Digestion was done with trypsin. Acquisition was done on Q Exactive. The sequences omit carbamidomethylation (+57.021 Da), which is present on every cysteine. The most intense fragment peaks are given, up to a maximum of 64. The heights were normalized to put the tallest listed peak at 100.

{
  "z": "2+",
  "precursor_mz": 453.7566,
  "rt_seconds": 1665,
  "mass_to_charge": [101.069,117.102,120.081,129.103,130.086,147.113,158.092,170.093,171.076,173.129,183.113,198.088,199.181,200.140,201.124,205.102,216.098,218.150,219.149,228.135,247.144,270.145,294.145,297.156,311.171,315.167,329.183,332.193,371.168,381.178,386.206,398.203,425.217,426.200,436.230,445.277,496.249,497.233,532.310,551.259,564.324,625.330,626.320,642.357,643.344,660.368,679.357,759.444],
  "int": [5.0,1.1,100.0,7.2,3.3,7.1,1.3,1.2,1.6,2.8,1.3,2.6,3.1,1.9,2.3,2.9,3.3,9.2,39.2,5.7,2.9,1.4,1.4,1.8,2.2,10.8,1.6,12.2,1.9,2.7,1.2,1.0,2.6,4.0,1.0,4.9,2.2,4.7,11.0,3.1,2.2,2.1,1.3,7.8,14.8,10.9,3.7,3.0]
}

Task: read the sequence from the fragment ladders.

The 2+ precursor ion, m/z 453.7566, has neutral mass 905.499 Da.

y ladder from the C-terminus, baseline water + proton = 19.018:
y1 147.113: +128.095 = K
y2 218.150: +71.037 = A
y3 332.193: +114.043 = N
y4 445.277: +113.084 = L/I
y5 532.310: +87.033 = S
y6 660.368: +128.058 = Q
Subtract the last y ion from the whole peptide (MH+): 246.14 = perhaps F + V (order unknown)

Result: <gap 246.14>QSLNAK, incomplete where a mass is shown. L stands for leucine or isoleucine, which have the same mass.

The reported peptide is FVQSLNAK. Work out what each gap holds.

Gap 246.14 -> FV (246.137)
The peptide's calculated mass is 905.497 Da.

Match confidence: very strong, 99%
Peak labels:
- 120.08: F immonium
- 129.10: y1-H2O
- 130.09: y1-NH3
- 147.11: y1
- 198.09: int(QS-H2O)
- 200.14: y2-H2O
- 201.12: y2-NH3
- 216.10: int(QS)
- 218.15: y2
- 219.15: a2
- 228.14: int(VQ)
- 247.14: b2
- 311.17: int(QSL-H2O)
- 315.17: y3-NH3
- 329.18: int(QSL)
- 332.19: y3
- 386.21: int(SLNA)
- 445.28: y4
- 532.31: y5
- 642.36: y6-H2O
- 643.34: y6-NH3
- 660.37: y6